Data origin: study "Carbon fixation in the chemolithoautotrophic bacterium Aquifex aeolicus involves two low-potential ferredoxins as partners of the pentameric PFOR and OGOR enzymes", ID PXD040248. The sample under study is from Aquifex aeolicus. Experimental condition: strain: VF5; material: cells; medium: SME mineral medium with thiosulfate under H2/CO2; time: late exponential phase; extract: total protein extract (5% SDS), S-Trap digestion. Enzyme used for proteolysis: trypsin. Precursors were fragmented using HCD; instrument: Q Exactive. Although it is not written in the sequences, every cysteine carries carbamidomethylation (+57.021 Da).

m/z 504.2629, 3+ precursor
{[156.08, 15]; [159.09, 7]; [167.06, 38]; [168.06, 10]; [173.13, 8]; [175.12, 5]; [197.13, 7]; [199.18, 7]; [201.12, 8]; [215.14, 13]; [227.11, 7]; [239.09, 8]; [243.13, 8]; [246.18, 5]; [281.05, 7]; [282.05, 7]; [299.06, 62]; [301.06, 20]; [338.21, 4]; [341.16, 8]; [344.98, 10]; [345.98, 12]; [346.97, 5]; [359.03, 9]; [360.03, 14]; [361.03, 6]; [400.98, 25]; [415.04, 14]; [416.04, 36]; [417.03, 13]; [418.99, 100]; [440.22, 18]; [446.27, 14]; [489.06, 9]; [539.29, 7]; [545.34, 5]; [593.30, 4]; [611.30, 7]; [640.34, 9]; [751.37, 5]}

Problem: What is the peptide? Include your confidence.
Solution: ELIADSIETVVNAH (99%)

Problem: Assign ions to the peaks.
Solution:
ion	m/z
y1	156.08
y2	227.11
y3	341.16
y4	440.22
y5	539.29
y6	640.34
b2	243.13
y7-H2O	751.37
b3-H2O	338.21
b6-H2O	611.30
a2	215.14

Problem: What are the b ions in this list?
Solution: b2.

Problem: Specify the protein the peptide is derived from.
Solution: Dihydroxy-acid dehydratase (ilvD, O67009), residues 97 to 110.

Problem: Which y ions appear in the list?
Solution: y1, y2, y3, y4, y5 and y6.